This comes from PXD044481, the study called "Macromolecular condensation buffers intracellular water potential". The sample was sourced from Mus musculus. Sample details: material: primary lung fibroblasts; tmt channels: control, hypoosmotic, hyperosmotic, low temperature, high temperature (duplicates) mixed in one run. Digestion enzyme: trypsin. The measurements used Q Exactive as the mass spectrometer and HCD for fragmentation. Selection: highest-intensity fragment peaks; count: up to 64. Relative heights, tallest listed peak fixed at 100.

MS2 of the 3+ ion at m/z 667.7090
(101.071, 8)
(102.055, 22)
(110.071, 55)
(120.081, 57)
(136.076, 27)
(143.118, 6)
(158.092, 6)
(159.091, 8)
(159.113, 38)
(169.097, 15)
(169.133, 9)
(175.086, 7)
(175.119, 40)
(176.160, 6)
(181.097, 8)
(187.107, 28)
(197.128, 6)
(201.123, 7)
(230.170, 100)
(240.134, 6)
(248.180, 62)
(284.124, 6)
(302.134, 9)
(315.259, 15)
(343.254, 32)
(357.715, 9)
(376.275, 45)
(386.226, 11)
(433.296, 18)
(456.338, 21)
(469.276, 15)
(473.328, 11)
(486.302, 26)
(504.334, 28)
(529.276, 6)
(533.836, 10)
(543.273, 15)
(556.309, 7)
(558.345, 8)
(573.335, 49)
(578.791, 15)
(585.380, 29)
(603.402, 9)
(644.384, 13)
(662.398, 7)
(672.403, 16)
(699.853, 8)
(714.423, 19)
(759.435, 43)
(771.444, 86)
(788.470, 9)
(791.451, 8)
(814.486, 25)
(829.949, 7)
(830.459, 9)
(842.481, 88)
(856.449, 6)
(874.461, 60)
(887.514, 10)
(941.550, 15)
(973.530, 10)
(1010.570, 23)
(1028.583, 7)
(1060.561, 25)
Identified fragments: y1 +R 175.12 | y4 +PTL 486.30 | y5 +S 573.34 | y6 +V 672.40 | y7 +S 759.44 | y8 +D 874.46 | y9 +V 973.53 | y10 +S 1060.56 | b1 +(tmt)-L 343.25 | b2 +L 456.34 | b3 +E 585.38 | b4 +E 714.42 | b5 +G 771.44 | b6 +A 842.48 | b7 +V 941.55 | b8 +S 1028.58 | y1-17 158.09 | y4-17 469.28 | y5-17 556.31 | y8-18 856.45 | b8-18 1010.57 | a1 315.26 | a6 814.49 | VS-28 internal 159.11 | VS-18 internal 169.10 | VS internal 187.11 | SVD-18 internal 284.12 | SVD internal 302.13 | immonium E 102.06 | tag ion 230.17
Candidate: (tmt)-LLEEGAVSVDSVSPTLR
Est. probability: 0.99
Monoisotopic mass: 2000.0993 Da; Matched intensity: 63%; Bond coverage: 14 of 16; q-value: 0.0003; From protein: WD repeat and FYVE domain-containing protein 3 (Wdfy3, Q6VNB8); Taxon: Mus musculus